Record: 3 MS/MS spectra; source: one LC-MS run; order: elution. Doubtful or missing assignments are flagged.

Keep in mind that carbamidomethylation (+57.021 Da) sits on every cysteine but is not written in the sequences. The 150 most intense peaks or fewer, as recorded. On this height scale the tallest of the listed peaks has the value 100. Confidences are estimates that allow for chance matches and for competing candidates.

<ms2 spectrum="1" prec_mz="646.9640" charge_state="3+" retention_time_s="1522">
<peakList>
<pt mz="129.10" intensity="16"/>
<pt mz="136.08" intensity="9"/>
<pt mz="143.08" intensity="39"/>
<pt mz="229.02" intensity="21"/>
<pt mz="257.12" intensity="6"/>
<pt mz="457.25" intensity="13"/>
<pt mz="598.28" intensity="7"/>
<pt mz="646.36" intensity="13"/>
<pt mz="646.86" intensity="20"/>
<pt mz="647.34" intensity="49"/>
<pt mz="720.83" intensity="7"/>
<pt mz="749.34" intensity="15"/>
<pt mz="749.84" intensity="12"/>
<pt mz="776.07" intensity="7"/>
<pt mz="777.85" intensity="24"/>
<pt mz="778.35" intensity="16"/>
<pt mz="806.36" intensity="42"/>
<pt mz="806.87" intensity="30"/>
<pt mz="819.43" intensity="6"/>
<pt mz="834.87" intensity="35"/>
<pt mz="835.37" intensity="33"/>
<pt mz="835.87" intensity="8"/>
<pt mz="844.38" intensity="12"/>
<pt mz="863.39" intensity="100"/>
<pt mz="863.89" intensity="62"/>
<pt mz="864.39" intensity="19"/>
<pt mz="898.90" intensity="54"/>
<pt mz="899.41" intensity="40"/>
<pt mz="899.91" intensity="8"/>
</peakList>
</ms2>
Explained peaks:
136.08	imm Y
143.08	b2
257.12	int(AAGG)
457.25	y5
720.83	y15²⁺
749.34	y16²⁺
749.84	y16²⁺+i
777.85	y17²⁺
778.35	y17²⁺+i
806.36	y18²⁺
806.87	y18²⁺+i
834.87	y19²⁺
835.37	y19²⁺+i
835.87	y19²⁺+2i
844.38	y10
863.39	y20²⁺
863.89	y20²⁺+i
864.39	y20²⁺+2i
898.90	y21²⁺
899.41	y21²⁺+i
899.91	y21²⁺+2i
Call: AAAGGGGGGGRYYGGGSEGGRAP, strong, 90%
Modifications: none | Chemical formula: C79H119N29O29 | Precursor mass error: -1.4 ppm | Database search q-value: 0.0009 | Measured neutral mass: 1937.870 Da

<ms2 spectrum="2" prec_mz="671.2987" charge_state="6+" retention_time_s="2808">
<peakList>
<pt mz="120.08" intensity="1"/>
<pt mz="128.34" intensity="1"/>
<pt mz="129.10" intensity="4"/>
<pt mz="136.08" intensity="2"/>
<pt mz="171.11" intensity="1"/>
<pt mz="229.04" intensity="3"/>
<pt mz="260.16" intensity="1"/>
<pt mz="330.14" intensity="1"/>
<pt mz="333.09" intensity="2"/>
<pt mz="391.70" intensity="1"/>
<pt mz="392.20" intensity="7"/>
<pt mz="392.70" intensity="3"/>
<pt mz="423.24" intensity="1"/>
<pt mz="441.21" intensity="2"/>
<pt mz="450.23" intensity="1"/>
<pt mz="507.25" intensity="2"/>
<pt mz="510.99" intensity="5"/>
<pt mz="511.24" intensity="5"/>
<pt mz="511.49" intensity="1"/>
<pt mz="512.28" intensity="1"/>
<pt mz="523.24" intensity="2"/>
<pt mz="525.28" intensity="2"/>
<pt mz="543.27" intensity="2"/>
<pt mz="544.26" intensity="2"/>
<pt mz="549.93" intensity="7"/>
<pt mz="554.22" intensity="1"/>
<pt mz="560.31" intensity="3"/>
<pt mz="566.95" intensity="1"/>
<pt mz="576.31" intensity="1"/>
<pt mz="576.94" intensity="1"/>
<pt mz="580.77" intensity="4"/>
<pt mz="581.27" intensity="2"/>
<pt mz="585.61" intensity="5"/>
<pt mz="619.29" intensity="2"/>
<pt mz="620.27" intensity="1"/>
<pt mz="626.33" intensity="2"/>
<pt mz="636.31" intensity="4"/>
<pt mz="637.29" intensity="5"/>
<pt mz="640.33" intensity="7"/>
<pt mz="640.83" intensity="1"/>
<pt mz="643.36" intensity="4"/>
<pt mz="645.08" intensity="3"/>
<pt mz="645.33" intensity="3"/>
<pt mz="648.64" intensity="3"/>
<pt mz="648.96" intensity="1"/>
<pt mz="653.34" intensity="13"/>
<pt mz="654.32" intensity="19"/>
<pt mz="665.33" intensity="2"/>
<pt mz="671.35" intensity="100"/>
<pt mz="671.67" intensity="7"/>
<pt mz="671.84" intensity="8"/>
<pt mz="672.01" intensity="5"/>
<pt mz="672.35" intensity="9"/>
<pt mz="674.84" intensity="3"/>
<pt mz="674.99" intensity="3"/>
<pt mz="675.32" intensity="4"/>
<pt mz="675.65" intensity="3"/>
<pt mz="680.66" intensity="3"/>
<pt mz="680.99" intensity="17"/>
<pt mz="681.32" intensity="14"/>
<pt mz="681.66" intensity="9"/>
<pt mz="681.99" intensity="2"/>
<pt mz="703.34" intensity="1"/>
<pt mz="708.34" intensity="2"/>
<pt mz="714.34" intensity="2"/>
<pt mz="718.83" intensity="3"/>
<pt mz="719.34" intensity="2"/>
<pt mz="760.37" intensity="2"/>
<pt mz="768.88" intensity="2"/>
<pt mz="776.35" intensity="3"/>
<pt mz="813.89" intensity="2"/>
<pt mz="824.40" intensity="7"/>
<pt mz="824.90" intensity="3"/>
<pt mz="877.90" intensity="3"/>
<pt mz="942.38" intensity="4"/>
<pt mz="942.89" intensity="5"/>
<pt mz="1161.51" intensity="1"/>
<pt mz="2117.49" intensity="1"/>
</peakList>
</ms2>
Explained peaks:
120.08	imm F
333.09	int(DCG)
392.20	y6²⁺
392.70	y6²⁺+i
523.24	y8²⁺
544.26	y13³⁺
580.77	b10²⁺
581.27	b10²⁺+i
648.64	y16³⁺
654.32	b11²⁺
680.99	y17³⁺
718.83	b12²⁺
719.34	b12²⁺+i
776.35	b13²⁺
942.38	b16²⁺
942.89	b16²⁺+i
Call: KDSAQRDDMIFEDCGDVPSEPKERGDFN[+0.9840]HERGER, strong, 85% or something else, very weak, 15%
Modifications: deamidation on N28 | Chemical formula: C164H252N52O63S2 | Precursor mass error: -1.7 ppm | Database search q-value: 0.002 | Measured neutral mass: 4021.749 Da

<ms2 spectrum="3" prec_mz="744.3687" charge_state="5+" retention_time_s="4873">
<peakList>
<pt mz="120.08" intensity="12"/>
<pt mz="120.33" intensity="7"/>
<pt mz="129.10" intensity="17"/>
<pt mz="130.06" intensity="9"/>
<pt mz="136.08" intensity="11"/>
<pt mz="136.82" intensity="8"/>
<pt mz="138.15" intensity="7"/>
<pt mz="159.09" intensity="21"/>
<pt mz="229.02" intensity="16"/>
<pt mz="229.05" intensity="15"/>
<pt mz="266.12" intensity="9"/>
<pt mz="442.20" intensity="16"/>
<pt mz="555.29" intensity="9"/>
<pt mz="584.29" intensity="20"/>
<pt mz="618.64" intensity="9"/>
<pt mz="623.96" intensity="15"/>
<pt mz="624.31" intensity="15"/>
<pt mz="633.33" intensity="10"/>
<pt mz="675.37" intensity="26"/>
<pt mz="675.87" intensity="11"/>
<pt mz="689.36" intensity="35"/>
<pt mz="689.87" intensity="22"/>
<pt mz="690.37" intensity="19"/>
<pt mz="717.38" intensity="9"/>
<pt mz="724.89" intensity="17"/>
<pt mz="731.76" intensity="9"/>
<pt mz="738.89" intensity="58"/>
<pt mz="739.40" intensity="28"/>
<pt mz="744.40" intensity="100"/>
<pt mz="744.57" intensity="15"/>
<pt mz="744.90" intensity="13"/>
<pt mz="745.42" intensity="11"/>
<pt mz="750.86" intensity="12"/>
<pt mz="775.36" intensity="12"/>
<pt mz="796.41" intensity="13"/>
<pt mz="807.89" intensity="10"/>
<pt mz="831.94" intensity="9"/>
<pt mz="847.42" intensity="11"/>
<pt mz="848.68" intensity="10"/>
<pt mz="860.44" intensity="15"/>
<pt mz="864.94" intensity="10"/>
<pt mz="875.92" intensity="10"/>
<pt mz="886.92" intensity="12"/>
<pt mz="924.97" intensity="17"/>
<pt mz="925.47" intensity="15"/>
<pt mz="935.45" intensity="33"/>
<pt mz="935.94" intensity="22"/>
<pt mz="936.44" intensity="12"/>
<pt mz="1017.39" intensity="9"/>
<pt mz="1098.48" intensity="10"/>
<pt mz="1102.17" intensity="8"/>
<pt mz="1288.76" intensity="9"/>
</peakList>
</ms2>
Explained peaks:
120.08	imm F
136.08	imm Y
159.09	imm W
266.12	int(HQ)
442.20	y4
555.29	y5
584.29	b11²⁺
623.96	y17³⁺
624.31	b12-NH3²⁺
689.36	b13²⁺
689.87	b13²⁺+i
690.37	b13²⁺+2i
738.89	b14²⁺
739.40	b14²⁺+i
807.89	y14²⁺
831.94	b15²⁺
860.44	b16²⁺
886.92	y16²⁺
924.97	b17²⁺
925.47	b17²⁺+i
935.45	y17²⁺
Call: KSGTRVDHQTGPIVWGEPGTN[+0.9840]GQHAFYQLIHQGT, weak, 55% or KSGTRVDHQTGPIVWGEPGTNGQ[+0.9840]HAFYQLIHQGT, very weak, 15% or KSGTRVDHQTGPIVWGEPGTNGQHAFYQ[+0.9840]LIHQGT, very weak, 15% or something else, very weak, 15%
Measured neutral mass: 3716.807 Da

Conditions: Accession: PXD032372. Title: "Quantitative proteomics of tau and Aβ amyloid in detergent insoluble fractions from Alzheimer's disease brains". Source species: Homo sapiens. Protein cleavage by Lys-N. Data were collected with HCD fragmentation on Orbitrap Eclipse.